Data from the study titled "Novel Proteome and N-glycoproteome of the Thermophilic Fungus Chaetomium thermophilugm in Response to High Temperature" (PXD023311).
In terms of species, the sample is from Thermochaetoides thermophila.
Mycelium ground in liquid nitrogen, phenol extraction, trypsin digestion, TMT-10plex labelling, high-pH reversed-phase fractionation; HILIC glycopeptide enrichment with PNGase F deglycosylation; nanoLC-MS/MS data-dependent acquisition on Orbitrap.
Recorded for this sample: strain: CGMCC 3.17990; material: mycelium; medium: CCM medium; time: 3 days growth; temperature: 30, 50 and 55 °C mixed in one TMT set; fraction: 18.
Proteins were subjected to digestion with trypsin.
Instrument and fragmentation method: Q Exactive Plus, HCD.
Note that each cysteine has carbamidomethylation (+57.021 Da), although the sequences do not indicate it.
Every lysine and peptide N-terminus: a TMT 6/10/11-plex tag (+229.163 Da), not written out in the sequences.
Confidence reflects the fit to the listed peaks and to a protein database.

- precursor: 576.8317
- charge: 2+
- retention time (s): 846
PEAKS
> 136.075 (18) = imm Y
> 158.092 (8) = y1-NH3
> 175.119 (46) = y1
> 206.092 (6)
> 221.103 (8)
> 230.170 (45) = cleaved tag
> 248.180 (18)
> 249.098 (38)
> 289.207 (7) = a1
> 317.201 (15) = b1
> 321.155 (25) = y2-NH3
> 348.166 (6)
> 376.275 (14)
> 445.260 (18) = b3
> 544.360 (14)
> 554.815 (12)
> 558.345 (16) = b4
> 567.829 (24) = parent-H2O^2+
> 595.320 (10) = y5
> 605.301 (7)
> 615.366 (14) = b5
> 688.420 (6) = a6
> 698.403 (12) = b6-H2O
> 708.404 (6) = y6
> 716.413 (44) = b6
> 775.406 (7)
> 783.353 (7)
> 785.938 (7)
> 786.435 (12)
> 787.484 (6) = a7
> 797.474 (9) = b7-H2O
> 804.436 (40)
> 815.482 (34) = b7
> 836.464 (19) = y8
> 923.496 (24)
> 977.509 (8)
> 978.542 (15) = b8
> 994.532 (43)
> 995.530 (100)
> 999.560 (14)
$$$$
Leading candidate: SGAIGTVYR
Confidence: very high, 99%
Competing matches: none
Explained intensity: 51% | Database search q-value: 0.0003 | From protein: D-xylose 1-dehydrogenase (NADP(+), D-xylono-1,5-lactone-forming) (CTHT_0008410, G0S017) | Position in protein: 155-163 | Taxon: Chaetomium thermophilum | Measured neutral mass: 1151.649 Da